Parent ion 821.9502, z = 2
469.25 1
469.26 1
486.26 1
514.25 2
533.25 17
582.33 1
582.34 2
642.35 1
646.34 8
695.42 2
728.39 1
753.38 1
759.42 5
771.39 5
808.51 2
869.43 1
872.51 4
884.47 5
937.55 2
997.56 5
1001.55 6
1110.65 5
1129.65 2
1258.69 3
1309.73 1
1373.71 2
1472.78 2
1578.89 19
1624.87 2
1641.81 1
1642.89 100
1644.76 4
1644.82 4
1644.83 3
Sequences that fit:
1. GLVDEKELIIPNM(ox)R [very high, 99%]
Mods: oxidation on M13; Calculated monoisotopic mass: 1641.8760 Da; Intensity explained: 82%; From protein: Electron transfer flavoprotein subunit beta (D1631_11605, A0A3M7TG19); Location: 177-190; Residues whose order the peaks leave open: G1-L2, P11-R14
Peak labels: p 1642.89, y4 533.25, y5 646.34, y8 1001.55, b8 884.47, b9 997.56, y6 759.42, b7 771.39, b10 1110.65, y7 872.51, y10 1258.69, y9 1129.65, y11 1373.71, y8-CH4SO 937.55, y7-CH4SO 808.51, y6-CH4SO 695.42, y5-CH4SO 582.34, y12 1472.78, b5 514.25, a5 486.26, b7-H2O 753.38, b6 642.35

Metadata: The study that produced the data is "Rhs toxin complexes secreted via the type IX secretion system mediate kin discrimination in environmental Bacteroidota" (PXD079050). Sample from Chryseobacterium nematophagum. Cleaved with trypsin. Instrument: timsTOF HT.